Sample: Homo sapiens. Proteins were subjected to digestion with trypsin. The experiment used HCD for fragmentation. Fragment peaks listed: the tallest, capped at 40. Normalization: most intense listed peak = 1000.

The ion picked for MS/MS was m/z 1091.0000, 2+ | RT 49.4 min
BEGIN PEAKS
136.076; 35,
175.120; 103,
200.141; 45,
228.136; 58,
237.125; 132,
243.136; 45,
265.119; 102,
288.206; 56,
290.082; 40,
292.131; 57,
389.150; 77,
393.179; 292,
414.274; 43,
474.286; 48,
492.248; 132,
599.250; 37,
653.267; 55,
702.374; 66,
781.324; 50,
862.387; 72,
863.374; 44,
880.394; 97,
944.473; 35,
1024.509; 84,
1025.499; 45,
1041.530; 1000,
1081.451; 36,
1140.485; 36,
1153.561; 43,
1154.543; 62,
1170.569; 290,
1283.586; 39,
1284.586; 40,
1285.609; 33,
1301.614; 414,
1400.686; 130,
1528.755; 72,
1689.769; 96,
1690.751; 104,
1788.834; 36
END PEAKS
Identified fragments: {"y1": 175.120, "y2": 288.206, "y3": 474.286, "y5": 702.374, "y7": 944.473, "y8": 1041.530, "y9": 1170.569, "y10": 1301.614, "y11": 1400.686, "y13": 1689.769, "y14": 1788.834, "b2": 265.119, "b3": 393.179, "b4": 492.248, "b6": 781.324, "b7": 880.394, "b9": 1140.485, "y8-NH3": 1024.509, "y9-NH3": 1153.561, "y10-NH3": 1284.586, "b7-H2O": 862.387, "b7-NH3": 863.374, "a2": 237.125, "internal-QV-CO": 200.141, "internal-QV": 228.136, "internal-C[Carbamidomethyl]Q[Deamidated]": 290.082, "internal-YQ": 292.131, "internal-VC[Carbamidomethyl]Q[Deamidated]": 389.150, "immonium Y": 136.076}
Possible identities:
* TYQVC[Carbamidomethyl]Q[Deamidated]VMEPNQNNWLR, probability 99%
Molecular formula: C93H141N27O30S2
Precursor mass error: +3.5 ppm
Cleavages seen: 12 of 16
Source protein: Ephrin type-A receptor 7 (EPHA7, Q15375)
Protein positions: 70-86
Taxon: Homo sapiens